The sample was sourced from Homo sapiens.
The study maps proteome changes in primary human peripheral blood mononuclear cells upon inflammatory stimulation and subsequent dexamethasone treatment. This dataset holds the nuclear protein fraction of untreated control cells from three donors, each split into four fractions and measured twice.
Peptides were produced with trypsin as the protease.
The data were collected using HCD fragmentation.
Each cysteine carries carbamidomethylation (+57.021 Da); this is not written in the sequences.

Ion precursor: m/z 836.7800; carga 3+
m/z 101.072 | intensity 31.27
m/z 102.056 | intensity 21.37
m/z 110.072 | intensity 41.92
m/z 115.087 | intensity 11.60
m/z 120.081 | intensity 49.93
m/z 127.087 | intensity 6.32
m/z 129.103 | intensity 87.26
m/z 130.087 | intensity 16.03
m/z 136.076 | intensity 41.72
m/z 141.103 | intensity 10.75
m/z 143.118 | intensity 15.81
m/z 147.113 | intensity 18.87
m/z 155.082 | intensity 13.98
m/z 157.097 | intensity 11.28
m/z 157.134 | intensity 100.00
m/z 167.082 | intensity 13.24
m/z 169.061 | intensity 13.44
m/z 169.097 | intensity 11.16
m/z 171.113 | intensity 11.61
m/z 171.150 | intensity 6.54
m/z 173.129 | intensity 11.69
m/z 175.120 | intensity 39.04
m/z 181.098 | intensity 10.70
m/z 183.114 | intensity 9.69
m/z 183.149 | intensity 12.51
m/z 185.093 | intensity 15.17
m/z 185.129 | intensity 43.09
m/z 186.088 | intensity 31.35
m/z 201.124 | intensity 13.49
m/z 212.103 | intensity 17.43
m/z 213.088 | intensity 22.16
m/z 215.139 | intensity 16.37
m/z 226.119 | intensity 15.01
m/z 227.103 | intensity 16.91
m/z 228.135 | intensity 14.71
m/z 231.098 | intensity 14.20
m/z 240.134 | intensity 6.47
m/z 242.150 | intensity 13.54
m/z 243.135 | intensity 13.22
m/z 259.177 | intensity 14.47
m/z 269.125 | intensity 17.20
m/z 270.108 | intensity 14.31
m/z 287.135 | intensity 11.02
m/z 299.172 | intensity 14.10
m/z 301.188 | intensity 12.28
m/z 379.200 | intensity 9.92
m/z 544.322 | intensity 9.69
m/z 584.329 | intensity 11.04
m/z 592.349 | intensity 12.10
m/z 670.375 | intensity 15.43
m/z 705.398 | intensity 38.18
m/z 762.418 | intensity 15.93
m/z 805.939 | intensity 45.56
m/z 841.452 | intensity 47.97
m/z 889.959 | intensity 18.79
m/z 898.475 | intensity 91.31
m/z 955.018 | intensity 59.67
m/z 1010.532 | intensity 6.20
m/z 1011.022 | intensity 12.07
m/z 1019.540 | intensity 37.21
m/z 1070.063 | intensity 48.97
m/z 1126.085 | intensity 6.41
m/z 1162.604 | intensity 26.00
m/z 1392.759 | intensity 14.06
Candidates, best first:
1. AIGQTELNASNPEEVLQLAAQRR (prob. 0.99)
Modifications: none
Chemical formula: C105H178N34O37
Calculated monoisotopic mass: 2507.3092 Da
Error: +3.6 ppm
Matched intensity: 58%
From protein: Integrator complex subunit 8 (INTS8, Q75QN2)
Residues: 960-982
Organism: Homo sapiens
Measured neutral mass: 2507.318 Da
Labelled peaks:
m/z 101.072 | intensity 31.27 | assignment immonium Q
m/z 102.056 | intensity 21.37 | assignment immonium E
m/z 110.072 | intensity 41.92 | assignment none
m/z 115.087 | intensity 11.60 | assignment none
m/z 120.081 | intensity 49.93 | assignment none
m/z 127.087 | intensity 6.32 | assignment none
m/z 129.103 | intensity 87.26 | assignment none
m/z 130.087 | intensity 16.03 | assignment none
m/z 136.076 | intensity 41.72 | assignment none
m/z 141.103 | intensity 10.75 | assignment none
m/z 143.118 | intensity 15.81 | assignment internal IG-CO
m/z 147.113 | intensity 18.87 | assignment none
m/z 155.082 | intensity 13.98 | assignment none
m/z 157.097 | intensity 11.28 | assignment none
m/z 157.134 | intensity 100.00 | assignment a2
m/z 167.082 | intensity 13.24 | assignment none
m/z 169.061 | intensity 13.44 | assignment none
m/z 169.097 | intensity 11.16 | assignment none
m/z 171.113 | intensity 11.61 | assignment internal IG
m/z 171.150 | intensity 6.54 | assignment none
m/z 173.129 | intensity 11.69 | assignment none
m/z 175.120 | intensity 39.04 | assignment y1
m/z 181.098 | intensity 10.70 | assignment none
m/z 183.114 | intensity 9.69 | assignment none
m/z 183.149 | intensity 12.51 | assignment none
m/z 185.093 | intensity 15.17 | assignment none
m/z 185.129 | intensity 43.09 | assignment b2
m/z 186.088 | intensity 31.35 | assignment internal GQ
m/z 201.124 | intensity 13.49 | assignment none
m/z 212.103 | intensity 17.43 | assignment internal NP
m/z 213.088 | intensity 22.16 | assignment internal TE-H2O
m/z 215.139 | intensity 16.37 | assignment internal EL-CO
m/z 226.119 | intensity 15.01 | assignment none
m/z 227.103 | intensity 16.91 | assignment internal PE
m/z 228.135 | intensity 14.71 | assignment internal LN
m/z 231.098 | intensity 14.20 | assignment internal TE
m/z 240.134 | intensity 6.47 | assignment none
m/z 242.150 | intensity 13.54 | assignment b3
m/z 243.135 | intensity 13.22 | assignment internal EL
m/z 259.177 | intensity 14.47 | assignment none
m/z 269.125 | intensity 17.20 | assignment internal GQT-H2O
m/z 270.108 | intensity 14.31 | assignment none
m/z 287.135 | intensity 11.02 | assignment internal GQT
m/z 299.172 | intensity 14.10 | assignment internal IGQ
m/z 301.188 | intensity 12.28 | assignment none
m/z 379.200 | intensity 9.92 | assignment none
m/z 544.322 | intensity 9.69 | assignment none
m/z 584.329 | intensity 11.04 | assignment y5-NH3
m/z 592.349 | intensity 12.10 | assignment y10++
m/z 670.375 | intensity 15.43 | assignment none
m/z 705.398 | intensity 38.18 | assignment y12++
m/z 762.418 | intensity 15.93 | assignment y13++
m/z 805.939 | intensity 45.56 | assignment y14++
m/z 841.452 | intensity 47.97 | assignment y15++
m/z 889.959 | intensity 18.79 | assignment y16-NH3++
m/z 898.475 | intensity 91.31 | assignment none
m/z 955.018 | intensity 59.67 | assignment y17++
m/z 1010.532 | intensity 6.20 | assignment y18-H2O++
m/z 1011.022 | intensity 12.07 | assignment y18-NH3++
m/z 1019.540 | intensity 37.21 | assignment y18++
m/z 1070.063 | intensity 48.97 | assignment y19++
m/z 1126.085 | intensity 6.41 | assignment none
m/z 1162.604 | intensity 26.00 | assignment y21++
m/z 1392.759 | intensity 14.06 | assignment y12-NH3